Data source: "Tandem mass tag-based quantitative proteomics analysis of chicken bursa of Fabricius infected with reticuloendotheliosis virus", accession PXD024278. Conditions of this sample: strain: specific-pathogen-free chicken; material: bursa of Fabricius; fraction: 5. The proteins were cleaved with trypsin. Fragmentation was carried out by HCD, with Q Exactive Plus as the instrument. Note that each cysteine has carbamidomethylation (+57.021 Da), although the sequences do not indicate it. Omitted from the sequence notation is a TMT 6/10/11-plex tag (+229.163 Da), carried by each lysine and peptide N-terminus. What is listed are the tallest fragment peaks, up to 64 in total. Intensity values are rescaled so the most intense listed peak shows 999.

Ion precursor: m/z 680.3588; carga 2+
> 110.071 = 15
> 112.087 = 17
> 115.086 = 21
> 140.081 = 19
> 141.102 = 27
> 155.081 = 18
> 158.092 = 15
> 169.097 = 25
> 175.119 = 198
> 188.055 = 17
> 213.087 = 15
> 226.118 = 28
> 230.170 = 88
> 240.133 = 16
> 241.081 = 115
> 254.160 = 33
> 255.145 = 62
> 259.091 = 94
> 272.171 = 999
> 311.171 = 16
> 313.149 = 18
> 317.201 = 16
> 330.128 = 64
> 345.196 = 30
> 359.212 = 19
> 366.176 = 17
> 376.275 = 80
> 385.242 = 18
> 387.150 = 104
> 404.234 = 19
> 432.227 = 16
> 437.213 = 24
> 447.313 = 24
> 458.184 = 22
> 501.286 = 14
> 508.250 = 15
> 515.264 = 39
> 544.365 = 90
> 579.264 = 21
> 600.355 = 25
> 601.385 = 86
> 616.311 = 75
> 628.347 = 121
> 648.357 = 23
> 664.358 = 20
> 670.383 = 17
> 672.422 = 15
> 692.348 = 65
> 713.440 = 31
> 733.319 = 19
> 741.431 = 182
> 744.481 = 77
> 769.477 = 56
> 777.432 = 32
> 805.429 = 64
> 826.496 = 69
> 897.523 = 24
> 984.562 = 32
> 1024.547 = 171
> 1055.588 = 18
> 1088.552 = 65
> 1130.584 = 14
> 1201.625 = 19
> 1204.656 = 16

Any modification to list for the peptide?
The answer is yes: oxidation on M3.

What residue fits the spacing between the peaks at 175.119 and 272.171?
Spacing 97.052 -> proline (P), residue mass 97.053.

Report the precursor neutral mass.
Neutral mass = 2 × (m/z − 1.00728) = 1358.703 Da.

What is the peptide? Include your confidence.
DSM[Oxidation]LIPADPR
Probability: 0.99
Also possible: nothing close

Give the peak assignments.
272.17 -> y2+ | 175.12 -> y1+ | 741.43 -> b5-CH4SO+ | 1024.55 -> b8-CH4SO+ | 628.35 -> b4-CH4SO+ | 230.17 -> whole tag | 692.35 -> b4+ | 1088.55 -> b8+ | 805.43 -> b5+ | 255.15 -> y2-NH3+ | 515.26 -> b3-CH4SO+ | 254.16 -> y2-H2O+ | 777.43 -> a5+ | 345.20 -> b1+ | 141.10 -> internal-PA-CO | 169.10 -> internal-PA | 648.36 -> parent-CH4SO++ | 579.26 -> b3+ | 404.23 -> a2+ | 112.09 -> imm R-NH3 | 432.23 -> b2+ | 317.20 -> a1+ | 213.09 -> internal-DP | 158.09 -> y1-NH3+

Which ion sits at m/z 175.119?
m/z: 175.119 | Ion: y1+ | Description: the last residue (R), charge 1+

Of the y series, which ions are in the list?
y1 and y2.

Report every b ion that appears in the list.
b1, b2, b3, b4, b5 and b8.